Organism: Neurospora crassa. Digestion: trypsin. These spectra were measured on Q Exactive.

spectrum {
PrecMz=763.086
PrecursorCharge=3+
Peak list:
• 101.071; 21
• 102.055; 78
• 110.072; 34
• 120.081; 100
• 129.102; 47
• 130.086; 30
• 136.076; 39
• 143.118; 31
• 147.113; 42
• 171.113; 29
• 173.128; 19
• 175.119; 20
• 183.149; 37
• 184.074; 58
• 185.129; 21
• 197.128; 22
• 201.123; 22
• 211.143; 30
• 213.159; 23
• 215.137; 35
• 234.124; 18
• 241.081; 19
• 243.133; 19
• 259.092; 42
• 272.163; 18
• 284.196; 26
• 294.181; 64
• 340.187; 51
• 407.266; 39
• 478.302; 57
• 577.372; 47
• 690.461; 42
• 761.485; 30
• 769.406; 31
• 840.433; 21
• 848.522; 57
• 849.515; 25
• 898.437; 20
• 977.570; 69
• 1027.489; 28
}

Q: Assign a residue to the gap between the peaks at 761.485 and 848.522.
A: Delta = 87.037; match: serine (S) (residue mass 87.032).

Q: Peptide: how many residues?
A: Number of residues: 22.

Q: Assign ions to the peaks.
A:
102.055 → E immonium
120.081 → F immonium
129.102 → y1-H2O
130.086 → y1-NH3
143.118 → a2
147.113 → y1
171.113 → b2
183.149 → int. PL-CO
185.129 → int. AL
211.143 → int. PL
213.159 → int. LV
215.137 → int. LE-CO
241.081 → int. EE-H2O
243.133 → int. LE
259.092 → int. EE
272.163 → int. SAL
284.196 → int. ALV
294.181 → y2
340.187 → int. PLE
407.266 → y3
478.302 → y4
577.372 → y5
690.461 → y6
761.485 → y7
848.522 → y8
977.570 → y9

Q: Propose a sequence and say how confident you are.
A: VAPLETATGVEEIESALVALFK
Match confidence: 99%

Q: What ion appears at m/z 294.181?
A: At m/z 294.181 the ion is y2, which denotes the last 2 residues (FK), charge 1+.